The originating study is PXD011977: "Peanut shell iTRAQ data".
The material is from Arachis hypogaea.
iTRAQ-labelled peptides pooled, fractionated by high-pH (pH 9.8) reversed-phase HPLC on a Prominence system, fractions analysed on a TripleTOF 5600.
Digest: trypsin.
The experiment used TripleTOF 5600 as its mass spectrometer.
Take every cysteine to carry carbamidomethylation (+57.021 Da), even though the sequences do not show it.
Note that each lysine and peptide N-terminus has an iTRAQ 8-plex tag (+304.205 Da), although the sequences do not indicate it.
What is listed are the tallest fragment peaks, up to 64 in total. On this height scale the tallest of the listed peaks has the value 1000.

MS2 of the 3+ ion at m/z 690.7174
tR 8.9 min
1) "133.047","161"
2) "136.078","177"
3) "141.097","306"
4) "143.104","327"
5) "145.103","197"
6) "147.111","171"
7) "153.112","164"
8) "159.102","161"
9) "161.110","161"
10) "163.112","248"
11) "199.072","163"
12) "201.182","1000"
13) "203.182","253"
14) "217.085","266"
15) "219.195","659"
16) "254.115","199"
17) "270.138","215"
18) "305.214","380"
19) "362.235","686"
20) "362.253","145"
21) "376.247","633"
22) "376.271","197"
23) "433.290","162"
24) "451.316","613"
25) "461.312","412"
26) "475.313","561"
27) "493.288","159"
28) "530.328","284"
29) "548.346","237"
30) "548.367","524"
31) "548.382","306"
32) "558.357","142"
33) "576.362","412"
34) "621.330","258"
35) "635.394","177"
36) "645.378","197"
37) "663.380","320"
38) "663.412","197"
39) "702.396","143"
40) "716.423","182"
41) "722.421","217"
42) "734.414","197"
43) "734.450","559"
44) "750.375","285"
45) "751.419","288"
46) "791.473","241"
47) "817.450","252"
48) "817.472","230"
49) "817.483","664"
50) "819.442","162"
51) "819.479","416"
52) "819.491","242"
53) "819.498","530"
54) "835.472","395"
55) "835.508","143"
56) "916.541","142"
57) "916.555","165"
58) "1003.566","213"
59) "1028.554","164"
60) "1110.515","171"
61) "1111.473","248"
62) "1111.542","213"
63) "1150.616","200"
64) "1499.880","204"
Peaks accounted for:
  451.316 y1
  548.367 y2
  635.394 y3
  722.421 y4
  819.491 y5
  376.247 b1
  475.313 b2
  576.362 b3
  663.380 b4
  835.472 b6
  1150.616 b9
  558.357 b3-H2O
  645.378 b4-H2O
  716.423 b5-H2O
  817.472 b6-H2O
  916.541 b7-H2O
  1003.566 b8-H2O
Suggested sequence: AVTSATVSETPSSPK (prob. 0.99)
Calculated mass: 2069.1466 Da; Mass error: -7.8 ppm; Share of listed intensity explained: 29%; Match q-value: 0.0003; Protein: DM2 domain-containing protein (Ahy_A05g025123, A0A445D824); Residues: 46-60; Precursor neutral mass: 2069.130 Da; Residues whose order the peaks leave open: A5-T6, V7-E9